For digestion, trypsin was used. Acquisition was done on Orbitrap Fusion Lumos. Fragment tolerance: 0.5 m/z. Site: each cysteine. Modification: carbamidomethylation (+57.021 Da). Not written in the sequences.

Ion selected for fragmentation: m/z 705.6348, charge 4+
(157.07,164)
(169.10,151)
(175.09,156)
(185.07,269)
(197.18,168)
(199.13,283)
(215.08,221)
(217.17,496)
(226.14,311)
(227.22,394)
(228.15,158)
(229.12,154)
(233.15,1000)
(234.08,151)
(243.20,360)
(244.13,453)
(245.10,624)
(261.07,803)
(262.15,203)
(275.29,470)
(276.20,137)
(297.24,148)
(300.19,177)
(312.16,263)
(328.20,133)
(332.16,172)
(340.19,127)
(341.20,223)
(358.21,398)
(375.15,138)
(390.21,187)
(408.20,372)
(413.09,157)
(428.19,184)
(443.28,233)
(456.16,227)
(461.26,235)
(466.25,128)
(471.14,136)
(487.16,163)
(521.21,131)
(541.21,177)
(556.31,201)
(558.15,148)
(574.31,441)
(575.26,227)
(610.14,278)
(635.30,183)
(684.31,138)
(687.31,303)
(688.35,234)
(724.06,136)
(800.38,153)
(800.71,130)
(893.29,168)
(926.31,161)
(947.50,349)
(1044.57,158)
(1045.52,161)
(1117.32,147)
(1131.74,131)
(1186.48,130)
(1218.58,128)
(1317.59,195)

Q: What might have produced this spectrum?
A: PYFINKPETGAVELESPFILLADKK [99%]

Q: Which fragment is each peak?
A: 275.29 is y2, 390.21 is y3, 461.26 is y4, 574.31 is y5, 800.38 is y7, 947.50 is y8, 1044.57 is y9, 1131.74 is y10, 261.07 is b2, 408.20 is b3, 521.21 is b4, 635.30 is b5, 1218.58 is b11, 1317.59 is b12, 724.06 is b13 2+, 443.28 is y4-H2O, 556.31 is y5-H2O, 233.15 is a2, 687.31 is y6 or y12 2+